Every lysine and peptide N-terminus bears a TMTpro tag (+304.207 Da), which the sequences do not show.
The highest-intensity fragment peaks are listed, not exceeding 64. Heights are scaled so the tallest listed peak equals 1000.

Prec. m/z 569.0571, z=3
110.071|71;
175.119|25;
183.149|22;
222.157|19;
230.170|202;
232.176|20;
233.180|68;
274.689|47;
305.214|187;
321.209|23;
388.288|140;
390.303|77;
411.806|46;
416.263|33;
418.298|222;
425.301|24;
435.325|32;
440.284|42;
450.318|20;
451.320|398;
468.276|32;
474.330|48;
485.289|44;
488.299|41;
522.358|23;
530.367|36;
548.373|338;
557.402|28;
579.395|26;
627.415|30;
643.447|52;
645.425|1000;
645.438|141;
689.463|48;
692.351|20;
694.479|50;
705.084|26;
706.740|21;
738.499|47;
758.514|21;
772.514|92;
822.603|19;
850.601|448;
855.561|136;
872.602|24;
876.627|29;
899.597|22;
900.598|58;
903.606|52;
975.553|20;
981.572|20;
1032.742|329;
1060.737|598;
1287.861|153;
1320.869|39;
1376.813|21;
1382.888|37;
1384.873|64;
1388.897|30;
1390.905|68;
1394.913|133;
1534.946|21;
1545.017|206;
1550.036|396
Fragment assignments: y1 at 451.320, y2 at 548.373, y2++ at 274.689, y3 at 645.425, y4 at 758.514, y5 at 855.561, y6 at 1287.861, b1 at 418.298, b2 at 850.601, b3++ at 474.330, b4 at 1060.737, b5++ at 579.395, y3-H2O at 627.415, b4-NH3++ at 522.358, a1 at 390.303, a2 at 822.603, a4 at 1032.742, internal-KPL at 643.447, tag ion at 305.214
ID: LKPLPPK
P(correct): 0.99
Modified residues: only the fixed ones
Precursor mass error: +0.7 ppm
Share of listed intensity explained: 61%
Bond coverage: 6 of 6
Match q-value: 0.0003
Taxon: Mus musculus
Measured neutral mass: 1704.149 Da
Stretches of unproven order: none

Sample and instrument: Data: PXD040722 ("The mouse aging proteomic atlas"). The sample was taken from Mus musculus. Sample details: strain: C57BL/6J; genotype: wild type; mixed in run: ages 6, 15, 24 and 30 months. The sample was digested using trypsin. The mass spectrometer used for acquisition was Orbitrap Fusion Lumos.